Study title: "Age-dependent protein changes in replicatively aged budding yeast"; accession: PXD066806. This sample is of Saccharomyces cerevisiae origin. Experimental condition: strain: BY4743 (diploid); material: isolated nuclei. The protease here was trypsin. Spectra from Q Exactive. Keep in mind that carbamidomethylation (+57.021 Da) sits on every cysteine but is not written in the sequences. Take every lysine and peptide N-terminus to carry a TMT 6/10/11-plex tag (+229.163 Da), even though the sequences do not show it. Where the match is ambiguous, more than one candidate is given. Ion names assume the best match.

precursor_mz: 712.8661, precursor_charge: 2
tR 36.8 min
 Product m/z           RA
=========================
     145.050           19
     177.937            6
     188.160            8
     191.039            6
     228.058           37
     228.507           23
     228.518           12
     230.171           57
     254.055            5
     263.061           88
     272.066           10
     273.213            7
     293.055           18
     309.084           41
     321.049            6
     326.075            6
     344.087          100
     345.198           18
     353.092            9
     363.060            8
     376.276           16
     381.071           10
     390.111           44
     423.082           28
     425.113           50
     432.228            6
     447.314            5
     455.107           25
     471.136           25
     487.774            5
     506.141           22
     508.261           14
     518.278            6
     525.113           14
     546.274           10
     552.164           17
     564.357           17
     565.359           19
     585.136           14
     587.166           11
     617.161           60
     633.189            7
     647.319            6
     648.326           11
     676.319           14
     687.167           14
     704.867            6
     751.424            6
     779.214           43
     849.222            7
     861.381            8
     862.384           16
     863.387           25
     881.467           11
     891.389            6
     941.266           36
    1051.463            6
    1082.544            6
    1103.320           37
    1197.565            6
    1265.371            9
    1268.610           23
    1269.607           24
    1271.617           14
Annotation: y(1) +K = 376.276, y(3) +ST = 564.357, b(1) +D = 345.198, b(2) +S = 432.228, b(3) +N = 546.274, b(6) +EAD = 861.381, a(3) = 518.278, intact tag = 230.171
Assignment: DSNEADSTK (90%)
Modified residues: only the fixed ones | Molecular formula: C52[13C]8H99N13[15N]2O24 | Monoisotopic mass: 1423.7196 Da | Error: -1.4 ppm | Explained intensity: 11% | Bonds covered: 5 of 8 | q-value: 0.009 | Taxon: Saccharomyces cerevisiae | Order not shown by the fragments: E4-D6, S7-T8